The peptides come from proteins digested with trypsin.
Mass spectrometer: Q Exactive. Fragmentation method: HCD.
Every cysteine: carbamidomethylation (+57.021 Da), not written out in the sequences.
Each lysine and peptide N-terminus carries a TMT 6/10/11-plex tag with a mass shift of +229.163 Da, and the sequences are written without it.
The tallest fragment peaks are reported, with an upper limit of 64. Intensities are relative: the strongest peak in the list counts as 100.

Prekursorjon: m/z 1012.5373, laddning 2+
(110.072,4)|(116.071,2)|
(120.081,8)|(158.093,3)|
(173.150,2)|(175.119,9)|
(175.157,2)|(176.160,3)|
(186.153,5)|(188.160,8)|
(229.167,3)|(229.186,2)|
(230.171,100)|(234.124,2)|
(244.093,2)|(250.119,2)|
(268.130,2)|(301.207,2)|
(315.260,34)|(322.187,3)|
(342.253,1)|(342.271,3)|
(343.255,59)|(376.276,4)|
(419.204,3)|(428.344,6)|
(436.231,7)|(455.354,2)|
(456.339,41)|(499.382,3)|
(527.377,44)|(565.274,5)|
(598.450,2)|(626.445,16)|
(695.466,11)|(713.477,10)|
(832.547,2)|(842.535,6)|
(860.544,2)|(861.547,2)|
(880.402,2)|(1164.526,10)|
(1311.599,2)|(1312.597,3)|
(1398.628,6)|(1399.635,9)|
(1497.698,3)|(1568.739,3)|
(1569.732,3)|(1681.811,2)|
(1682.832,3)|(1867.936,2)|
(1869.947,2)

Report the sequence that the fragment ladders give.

The precursor's neutral mass is 2023.060 Da, given m/z 1012.5373 and charge 2+.

y-ion ladder, read starting at the C-terminus, from H2O plus a proton (19.018):
y1 175.119: +156.101 = R
y2 322.187: +147.068 = F
y3 436.231: +114.044 = N
y4 565.274: +129.043 = E
y ion 1164.526: +599.252 = a stretch that the mass alone does not identify
y ion 1311.599: +147.073 = F
y ion 1398.628: +87.029 = S
y ion 1497.698: +99.070 = V
y ion 1568.739: +71.041 = A
y ion 1681.811: +113.072 = L/I
Gap between the last y ion and the whole peptide (MH+): 342.26 = L/I with the terminal +229.16

Reading the b ions from the N-terminus, with a proton (1.007) as the start:
b1 343.255: +342.248 = L/I with the terminal +229.16
b2 456.339: +113.084 = L/I
b3 527.377: +71.038 = A
b4 626.445: +99.068 = V
b5 713.477: +87.032 = S
b6 860.544: +147.067 = F

These steps get as far as LLAVSF{599.252}ENFR, leaving the gaps open. Leu and Ile weigh the same, so both are written L.

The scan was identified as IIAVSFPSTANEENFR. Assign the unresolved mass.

- PSTANE: calculated 599.255, observed 599.252
Total: 2023.058 Da calculated, 2023.060 Da from the precursor.

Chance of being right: 0.99
Marked peaks: 175.12 y1 +R, 322.19 y2 +F, 436.23 y3 +N, 565.27 y4 +E, 1164.53 y10, 1311.60 y11 +F, 1398.63 y12 +S, 1497.70 y13 +V, 1568.74 y14 +A, 1681.81 y15 +I, 343.26 b1 +I, 456.34 b2 +I, 527.38 b3 +A, 626.45 b4 +V, 713.48 b5 +S, 860.54 b6 +F, 158.09 y1-NH3, 419.20 y3-NH3, 695.47 b5-H2O, 842.54 b6-H2O, 315.26 a1, 428.34 a2, 499.38 a3, 598.45 a4, 832.55 a6, 244.09 internal-NE, 120.08 imm F, 230.17 tag ion, 861.55 b6 isotope, 1312.60 y11 isotope, 1399.64 y12 isotope, 1569.73 y14 isotope